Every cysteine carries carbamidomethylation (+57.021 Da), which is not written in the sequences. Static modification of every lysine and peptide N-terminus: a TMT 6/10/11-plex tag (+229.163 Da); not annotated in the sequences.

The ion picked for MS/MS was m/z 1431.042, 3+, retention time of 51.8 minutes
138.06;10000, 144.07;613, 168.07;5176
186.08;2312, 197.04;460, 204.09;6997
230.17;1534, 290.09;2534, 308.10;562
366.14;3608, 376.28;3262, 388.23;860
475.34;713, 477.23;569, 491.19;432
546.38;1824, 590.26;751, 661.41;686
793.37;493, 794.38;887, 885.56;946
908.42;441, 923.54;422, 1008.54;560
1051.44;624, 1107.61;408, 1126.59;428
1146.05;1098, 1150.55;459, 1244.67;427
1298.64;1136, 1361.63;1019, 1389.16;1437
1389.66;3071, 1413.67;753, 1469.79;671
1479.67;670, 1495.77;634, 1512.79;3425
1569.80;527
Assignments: 388.23 [y3]; 1126.59 [y9]; 1298.64 [y11]; 1150.55 [y20^2]; 230.17 [cleaved tag]
Putative peptide: VSFKPSLDQQRSCPTCTDSLLNGDFTIVYDVNR
ID confidence: about even

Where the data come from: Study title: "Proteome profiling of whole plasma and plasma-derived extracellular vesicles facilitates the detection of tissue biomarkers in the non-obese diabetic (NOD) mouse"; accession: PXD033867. The sample comes from Mus musculus. Conditions of this sample: strain: NOD; fraction: HiRIEF fraction 01. The peptides result from digestion with trypsin. MS instrument: Q Exactive HF | fragmentation: HCD.